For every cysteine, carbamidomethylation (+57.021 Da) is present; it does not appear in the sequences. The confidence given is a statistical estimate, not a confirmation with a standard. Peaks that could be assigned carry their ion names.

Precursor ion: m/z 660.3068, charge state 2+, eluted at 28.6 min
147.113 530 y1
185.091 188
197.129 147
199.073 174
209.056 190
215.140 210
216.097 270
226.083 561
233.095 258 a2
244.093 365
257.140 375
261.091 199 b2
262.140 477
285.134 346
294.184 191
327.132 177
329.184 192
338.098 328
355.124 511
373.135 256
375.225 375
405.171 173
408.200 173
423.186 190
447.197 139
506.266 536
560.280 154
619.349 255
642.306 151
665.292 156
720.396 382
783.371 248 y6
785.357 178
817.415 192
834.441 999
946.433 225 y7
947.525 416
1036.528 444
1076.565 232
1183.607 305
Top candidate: EMIYYENVMK [very likely, 90%]
Modified residues: none
Share of listed intensity explained: 12%
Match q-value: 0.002
Precursor neutral mass: 1318.599 Da

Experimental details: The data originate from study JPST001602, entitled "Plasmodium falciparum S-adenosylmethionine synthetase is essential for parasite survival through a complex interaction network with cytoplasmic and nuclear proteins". Conditions of this sample: organism: Plasmodium falciparum; strain: NF54; extract: streptavidin pull-down of biotinylated proteins; method: nanoLC-MS/MS Orbitrap Exploris 480 DDA positive mode. Proteolysis: trypsin. MS2 fragmentation method: HCD.